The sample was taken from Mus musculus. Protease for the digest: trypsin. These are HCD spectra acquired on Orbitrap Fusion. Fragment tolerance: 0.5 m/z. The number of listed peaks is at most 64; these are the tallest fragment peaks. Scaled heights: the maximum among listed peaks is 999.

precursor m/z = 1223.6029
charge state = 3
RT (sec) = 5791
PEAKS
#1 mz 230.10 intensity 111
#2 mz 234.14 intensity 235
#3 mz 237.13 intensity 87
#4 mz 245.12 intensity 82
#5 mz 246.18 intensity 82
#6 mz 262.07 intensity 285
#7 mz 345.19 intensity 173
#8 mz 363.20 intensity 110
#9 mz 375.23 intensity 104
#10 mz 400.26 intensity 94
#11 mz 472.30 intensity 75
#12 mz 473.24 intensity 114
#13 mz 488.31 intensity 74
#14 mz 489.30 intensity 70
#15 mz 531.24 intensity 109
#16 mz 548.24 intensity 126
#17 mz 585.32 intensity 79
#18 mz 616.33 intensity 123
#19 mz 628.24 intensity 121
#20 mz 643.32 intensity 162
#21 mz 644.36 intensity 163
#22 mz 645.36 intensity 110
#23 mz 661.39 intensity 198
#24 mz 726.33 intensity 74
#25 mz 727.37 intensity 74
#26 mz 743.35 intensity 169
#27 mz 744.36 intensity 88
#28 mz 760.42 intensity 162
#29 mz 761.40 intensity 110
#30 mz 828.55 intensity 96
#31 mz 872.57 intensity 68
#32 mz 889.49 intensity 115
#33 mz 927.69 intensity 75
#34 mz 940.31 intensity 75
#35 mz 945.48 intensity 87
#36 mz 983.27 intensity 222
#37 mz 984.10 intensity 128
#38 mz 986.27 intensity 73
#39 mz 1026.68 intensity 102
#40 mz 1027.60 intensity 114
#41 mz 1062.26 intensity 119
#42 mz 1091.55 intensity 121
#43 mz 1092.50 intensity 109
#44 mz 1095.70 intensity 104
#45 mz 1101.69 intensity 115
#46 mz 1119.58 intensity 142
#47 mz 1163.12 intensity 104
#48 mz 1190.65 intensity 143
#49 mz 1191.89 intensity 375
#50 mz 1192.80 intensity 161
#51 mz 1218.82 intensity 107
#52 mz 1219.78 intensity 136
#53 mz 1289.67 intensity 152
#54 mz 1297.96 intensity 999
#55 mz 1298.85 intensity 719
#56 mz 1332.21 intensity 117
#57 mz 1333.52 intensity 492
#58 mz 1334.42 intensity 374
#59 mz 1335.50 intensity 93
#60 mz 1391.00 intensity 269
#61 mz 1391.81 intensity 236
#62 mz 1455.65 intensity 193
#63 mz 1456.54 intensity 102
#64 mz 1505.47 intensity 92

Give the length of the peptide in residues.
34 residues in total.

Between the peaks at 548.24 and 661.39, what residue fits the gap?
The gap amounts to 113.15; the matching residue is leucine or isoleucine (L/I) at residue mass 113.08.

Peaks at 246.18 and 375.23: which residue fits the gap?
It works out to 129.05, which fits glutamate (E) (residue mass 129.04).

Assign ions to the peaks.
246.18 y2 | 375.23 y3 | 488.31 y4 | 1091.55 y9 | 1190.65 y10 | 828.55 y14++ | 983.27 y17++ | 1026.68 y18++ | 1062.26 y19++ | 1119.58 y20++ | 1163.12 y21++ | 1191.89 y22++ | 1297.96 y24++ | 1333.52 y25++ | 1391.00 y26++ | 927.69 y26+++ | 1455.65 y27++ | 262.07 b2 | 363.20 b3 | 548.24 b5 | 661.39 b6 | 760.42 b7 | 889.49 b8 | 1289.67 b25++ | 345.19 b3-H2O | 473.24 b4-H2O | 531.24 b5-NH3 | 643.32 b6-H2O | 743.35 b7-NH3 | 872.57 b8-NH3 | 234.14 a2 | 245.12 b2-NH3 or y4++ | 644.36 b6-NH3 or b12++ | 744.36 b7-NH3 M+1

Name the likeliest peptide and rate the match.
NFTQGLVEDAPDGSDASPLVHQAEVAQQEFLEVK, very likely